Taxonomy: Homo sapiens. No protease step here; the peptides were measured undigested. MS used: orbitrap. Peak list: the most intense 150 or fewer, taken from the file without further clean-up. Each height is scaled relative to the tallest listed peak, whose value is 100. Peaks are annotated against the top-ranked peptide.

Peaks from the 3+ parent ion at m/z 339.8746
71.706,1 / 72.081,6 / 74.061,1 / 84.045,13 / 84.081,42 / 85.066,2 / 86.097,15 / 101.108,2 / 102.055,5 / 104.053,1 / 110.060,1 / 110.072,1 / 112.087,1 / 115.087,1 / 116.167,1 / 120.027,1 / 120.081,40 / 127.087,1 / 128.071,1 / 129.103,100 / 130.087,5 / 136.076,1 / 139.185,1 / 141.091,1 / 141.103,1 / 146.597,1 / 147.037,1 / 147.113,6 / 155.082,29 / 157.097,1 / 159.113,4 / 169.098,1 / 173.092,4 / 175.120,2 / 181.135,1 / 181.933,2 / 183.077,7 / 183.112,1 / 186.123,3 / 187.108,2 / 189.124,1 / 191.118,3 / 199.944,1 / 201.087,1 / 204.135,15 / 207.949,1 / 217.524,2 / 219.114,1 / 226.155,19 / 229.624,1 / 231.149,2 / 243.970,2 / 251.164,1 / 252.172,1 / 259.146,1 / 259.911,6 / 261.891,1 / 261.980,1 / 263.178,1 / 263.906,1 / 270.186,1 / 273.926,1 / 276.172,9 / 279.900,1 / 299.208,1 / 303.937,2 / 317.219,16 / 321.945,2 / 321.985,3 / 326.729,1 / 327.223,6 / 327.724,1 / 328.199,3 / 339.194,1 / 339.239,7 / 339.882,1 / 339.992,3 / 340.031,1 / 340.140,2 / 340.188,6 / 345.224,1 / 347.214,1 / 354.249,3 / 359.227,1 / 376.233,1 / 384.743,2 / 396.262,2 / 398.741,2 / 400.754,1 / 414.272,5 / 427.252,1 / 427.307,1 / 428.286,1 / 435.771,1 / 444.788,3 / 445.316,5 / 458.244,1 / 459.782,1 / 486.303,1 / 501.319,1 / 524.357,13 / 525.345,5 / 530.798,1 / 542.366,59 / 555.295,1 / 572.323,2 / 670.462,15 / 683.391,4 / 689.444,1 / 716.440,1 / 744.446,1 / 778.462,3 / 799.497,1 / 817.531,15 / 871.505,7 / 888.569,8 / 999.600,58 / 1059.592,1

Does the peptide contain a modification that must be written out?
None to report.

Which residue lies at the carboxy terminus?
The residue is lysine (K).

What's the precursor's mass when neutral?
1016.602 Da, the result of (m/z minus 1.00728) times 3.

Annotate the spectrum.
y1^2 74.061 | Imm-E-H2O 84.045 | Imm-K-NH3 84.081 | Imm-L/I 86.097 | Imm-K 101.108 | a1 102.055 | Imm-F 120.081 | y1-H2O 129.103 | y1-NH3 130.087 | y1 147.113 | y3^2 159.113 | a2 173.092 | b2-H2O 183.077 | y2-H2O 186.123 | y2-NH3 187.108 | internal AF-CO 191.118 | b2 201.087 | y2 204.135 | internal AF 219.114 | internal KP 226.155 | b4-H2O^2 229.624 | y5-NH3^2 263.178 | internal FK 276.172 | y3-H2O 299.208 | y3 317.219 | y6-NH3^2 327.223 | y6-NH3^2 iso1 327.724 | internal PKI 339.239 | internal KPK 354.249 | internal PKIG 396.262 | b7-H2O^2 398.741 | y7-NH3^2 400.754 | b8-H2O^2 427.252 | y4-H2O 427.307 | y4-NH3 428.286 | y8^2 444.788 | y4 445.316 | b4-H2O 458.244 | internal FKPK 501.319 | y5-NH3 525.345 | y5 542.366 | b5-H2O 555.295 | y6 670.462 | b6-H2O 683.391 | y7 817.531 | b8 871.505 | y8 888.569

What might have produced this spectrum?
EAFKPKIGK
Posterior probability: 0.99

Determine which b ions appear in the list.
b2 and b8.

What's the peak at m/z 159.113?
m/z 159.113 corresponds to y3^2, i.e. the last 3 residues (IGK), charge 2+.